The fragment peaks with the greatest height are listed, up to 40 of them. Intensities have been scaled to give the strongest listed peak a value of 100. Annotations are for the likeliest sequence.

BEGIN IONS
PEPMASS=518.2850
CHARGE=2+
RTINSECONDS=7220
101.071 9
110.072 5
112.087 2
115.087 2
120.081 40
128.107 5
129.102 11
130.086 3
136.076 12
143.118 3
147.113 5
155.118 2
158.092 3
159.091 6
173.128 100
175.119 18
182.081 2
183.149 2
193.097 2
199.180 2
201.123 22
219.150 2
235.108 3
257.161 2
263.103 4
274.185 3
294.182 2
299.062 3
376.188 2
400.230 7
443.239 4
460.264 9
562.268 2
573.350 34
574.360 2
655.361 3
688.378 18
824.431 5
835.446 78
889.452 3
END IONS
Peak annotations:
ion	m/z
immonium R-NH3	112.087
immonium F	120.081
y1-NH3	158.092
immonium W	159.091
a2	173.128
y1	175.119
b2	201.123
internal FD-CO	235.108
y2-NH3	257.161
internal FD	263.103
y2	274.185
internal FDI	376.188
y3-NH3	443.239
y3	460.264
internal FDIW	562.268
y4	573.350
y5	688.378
y6	835.446
Suggested sequence: TVFDIWVR
Estimated confidence: 0.99
PTMs: none; Calculated mass: 1034.5549 Da; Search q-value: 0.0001; Residues whose order the peaks leave open: T1-V2

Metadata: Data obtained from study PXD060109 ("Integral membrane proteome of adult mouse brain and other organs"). Organism of origin: Mus musculus. The sample: genotype: wild type; material: skeletal muscle; extract: integral membrane fraction (carbonate-extracted); time: adult. The digest was prepared with trypsin.